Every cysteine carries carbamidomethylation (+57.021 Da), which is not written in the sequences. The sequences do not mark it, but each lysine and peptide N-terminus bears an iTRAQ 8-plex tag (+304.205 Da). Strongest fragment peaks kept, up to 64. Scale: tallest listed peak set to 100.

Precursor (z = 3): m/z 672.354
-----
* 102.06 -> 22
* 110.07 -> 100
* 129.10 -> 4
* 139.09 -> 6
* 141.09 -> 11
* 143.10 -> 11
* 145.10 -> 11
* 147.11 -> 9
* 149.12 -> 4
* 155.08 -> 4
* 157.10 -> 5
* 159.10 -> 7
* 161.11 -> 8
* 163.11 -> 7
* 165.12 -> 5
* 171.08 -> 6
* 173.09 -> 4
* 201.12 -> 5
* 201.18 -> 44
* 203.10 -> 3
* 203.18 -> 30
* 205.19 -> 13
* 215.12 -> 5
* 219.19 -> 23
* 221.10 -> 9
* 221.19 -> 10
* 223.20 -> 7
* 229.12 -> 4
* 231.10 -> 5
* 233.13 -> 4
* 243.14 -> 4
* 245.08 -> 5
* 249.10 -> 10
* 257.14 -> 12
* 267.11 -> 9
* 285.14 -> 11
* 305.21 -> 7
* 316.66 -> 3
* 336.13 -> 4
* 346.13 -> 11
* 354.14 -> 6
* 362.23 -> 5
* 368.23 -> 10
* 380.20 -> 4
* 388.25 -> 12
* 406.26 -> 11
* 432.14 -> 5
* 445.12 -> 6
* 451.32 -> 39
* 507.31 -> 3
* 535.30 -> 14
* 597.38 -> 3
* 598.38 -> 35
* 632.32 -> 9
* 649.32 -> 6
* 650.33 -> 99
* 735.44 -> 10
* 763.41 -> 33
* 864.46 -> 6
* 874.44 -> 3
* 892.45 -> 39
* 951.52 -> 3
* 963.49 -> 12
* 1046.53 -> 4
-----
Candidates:
1. TEDLEATSEHFK (0.99)
Modifications: only the fixed ones; Intensity explained: 64%; Bonds covered: 10 of 11; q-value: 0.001; Order not fixed by the main ion series: S8-E9
Fragment assignments: 451.32 [y1] | 598.38 [y2] | 735.44 [y3] | 368.23 [y3++] | 951.52 [y5] | 406.26 [b1] | 535.30 [b2] | 650.33 [b3] | 763.41 [b4] | 892.45 [b5] | 963.49 [b6] | 632.32 [b3-H2O] | 874.44 [b5-H2O] | 1046.53 [b7-H2O] | 507.31 [a2] | 864.46 [a5] | 155.08 [int(AT-H2O)] | 173.09 [int(AT)] | 201.12 [int(DL-CO)] | 229.12 [int(DL)] | 243.14 [int(LE)] | 245.08 [int(ED)] | 249.10 [int(EH-H2O)] | 257.14 [int(HF-CO)] | 267.11 [int(EH)] | 285.14 [int(HF)] | 336.13 [int(SEH-H2O)] | 354.14 [int(SEH)] | 102.06 [immonium E] | 110.07 [immonium H] | 305.21 [intact tag]

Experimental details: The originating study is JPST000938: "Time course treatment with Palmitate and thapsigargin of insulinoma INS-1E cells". Sample species: Rattus rattus. Sample details: material: INS-1E insulinoma cells; strain: INS-1E. Proteolytic enzyme: trypsin. Instrument: LTQ Orbitrap Velos (fragmentation by HCD).